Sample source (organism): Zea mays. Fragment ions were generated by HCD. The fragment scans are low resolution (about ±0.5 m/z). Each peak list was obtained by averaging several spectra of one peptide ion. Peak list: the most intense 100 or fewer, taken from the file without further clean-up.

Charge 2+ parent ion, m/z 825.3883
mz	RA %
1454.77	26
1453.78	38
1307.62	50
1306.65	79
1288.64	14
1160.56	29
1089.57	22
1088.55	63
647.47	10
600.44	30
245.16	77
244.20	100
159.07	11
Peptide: VPFFADDEESPATPK
Match confidence: good, 90%
Backbone bonds with an ion: 5 of 14
Residues the ladder does not order: V1-P2, F4-A5, D6-E9, S10-T13, P14-K15
Matched peaks: y2 = 244.20, y6 = 600.44, y10 = 1088.55, y10 iso1 = 1089.57, y12-18 = 1288.64, y12 = 1306.65, y12 iso1 = 1307.62, y13 = 1453.78, y13 iso1 = 1454.77